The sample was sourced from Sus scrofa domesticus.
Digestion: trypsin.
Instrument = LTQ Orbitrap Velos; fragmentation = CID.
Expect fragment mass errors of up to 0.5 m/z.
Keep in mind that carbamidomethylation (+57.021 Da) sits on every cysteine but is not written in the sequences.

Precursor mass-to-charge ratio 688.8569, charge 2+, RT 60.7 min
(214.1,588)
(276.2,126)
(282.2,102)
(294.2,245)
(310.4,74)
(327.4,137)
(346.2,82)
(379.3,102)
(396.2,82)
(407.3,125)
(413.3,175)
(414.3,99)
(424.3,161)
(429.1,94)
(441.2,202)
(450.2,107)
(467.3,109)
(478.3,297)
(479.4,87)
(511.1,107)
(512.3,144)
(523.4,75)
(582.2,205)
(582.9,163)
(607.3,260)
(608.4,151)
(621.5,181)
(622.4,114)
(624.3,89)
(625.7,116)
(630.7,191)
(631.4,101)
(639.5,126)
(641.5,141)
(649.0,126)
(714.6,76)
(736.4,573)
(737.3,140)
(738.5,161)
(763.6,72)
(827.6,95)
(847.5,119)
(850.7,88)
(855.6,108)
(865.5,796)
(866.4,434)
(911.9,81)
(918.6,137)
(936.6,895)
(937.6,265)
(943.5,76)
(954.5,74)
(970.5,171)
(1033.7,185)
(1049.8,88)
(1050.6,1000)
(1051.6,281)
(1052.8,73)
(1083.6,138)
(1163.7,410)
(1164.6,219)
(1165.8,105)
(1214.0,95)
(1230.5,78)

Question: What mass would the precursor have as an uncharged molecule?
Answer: Computed: 1375.699 Da. Method: (m/z − 1.00728) × 2.

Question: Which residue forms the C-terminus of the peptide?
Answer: Lysine, K.

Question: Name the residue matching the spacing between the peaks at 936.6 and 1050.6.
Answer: Gap: 114.0 | Match: asparagine (N) | Residue mass: 114.0

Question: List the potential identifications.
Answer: VNLNAEEEALFK (99%)

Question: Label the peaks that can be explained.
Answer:
ion	m/z
b2	214.1
y2-H2O	276.2
y2	294.2
b3-NH3	310.4
b3	327.4
y3	407.3
a4	413.3
b4-NH3 or y7-H2O 2+	424.3
b4	441.2
y4	478.3
y4 isotope	479.4
b5	512.3
y5	607.3
b6-NH3	624.3
y11 2+	639.5
b6	641.5
y6	736.4
y6 isotope	737.3
y7	865.5
y7 isotope	866.4
y8	936.6
y8 isotope	937.6
b9	970.5
y9	1050.6
y9 isotope	1051.6
b10	1083.6
y10	1163.7
y10 isotope	1164.6
b11	1230.5

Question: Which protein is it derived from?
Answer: L-lactate dehydrogenase C chain (LDHC, Q9TSX5), residues 306 to 317.

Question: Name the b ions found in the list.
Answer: b2, b3, b4, b5, b6, b9, b10 and b11.

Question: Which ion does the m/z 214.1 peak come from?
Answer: The ion observed at m/z 214.1 is b2. It represents the first 2 residues (VN), charge 1+.

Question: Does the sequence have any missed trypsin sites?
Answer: There are none.